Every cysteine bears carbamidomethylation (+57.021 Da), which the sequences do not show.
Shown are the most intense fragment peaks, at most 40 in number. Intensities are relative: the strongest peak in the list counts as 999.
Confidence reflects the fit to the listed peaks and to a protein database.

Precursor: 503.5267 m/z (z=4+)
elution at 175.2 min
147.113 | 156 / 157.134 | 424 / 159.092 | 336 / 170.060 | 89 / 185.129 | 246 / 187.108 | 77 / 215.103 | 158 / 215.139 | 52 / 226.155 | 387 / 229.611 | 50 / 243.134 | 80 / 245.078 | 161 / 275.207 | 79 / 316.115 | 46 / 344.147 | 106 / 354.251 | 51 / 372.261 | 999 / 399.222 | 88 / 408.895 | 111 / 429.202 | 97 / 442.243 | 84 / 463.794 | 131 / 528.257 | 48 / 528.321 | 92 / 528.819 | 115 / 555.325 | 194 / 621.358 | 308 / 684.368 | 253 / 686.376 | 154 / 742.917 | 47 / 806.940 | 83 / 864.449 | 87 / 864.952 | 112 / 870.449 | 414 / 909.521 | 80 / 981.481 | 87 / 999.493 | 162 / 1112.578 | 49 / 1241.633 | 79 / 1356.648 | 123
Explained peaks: y1 = 147.113 | a2 = 157.134 | Imm-W = 159.092 | b2 = 185.129 | int. VD-28 = 187.108 | int. VD = 215.103 | int. EL-28 = 215.139 | int. PK = 226.155 | int. EL = 243.134 | int. DE = 245.078 | y2 = 275.207 | int. VDE = 344.147 | y3-18 = 354.251 | y3 = 372.261 | b4 = 399.222 | int. ARVD = 442.243 | y8^2 = 463.794 | b5 = 528.257 | y9^2 = 528.321 | y9^2 M+1 = 528.819 | y10^2 = 621.358 | y13^2 = 806.940 | y14^2 = 864.449 | y14^2 M+1 = 864.952
Match: ALVDELEWEIARVDPKK
Est. probability: 0.99
Mods: none; Chemical formula: C91H147N23O28; Monoisotopic mass: 2010.0786 Da; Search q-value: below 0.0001; Observed mass: 2010.078 Da; Order not shown by the fragments: A1-L2, L6-E7, I10-D14

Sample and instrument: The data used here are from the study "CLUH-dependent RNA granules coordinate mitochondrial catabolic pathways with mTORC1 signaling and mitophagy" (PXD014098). Derived from Mus musculus. Conditions of this sample: material: primary hepatocytes; genotype: liver-specific Cluh knockout. Proteolysis: trypsin. The instrument was Q Exactive, and the fragmentation method was HCD.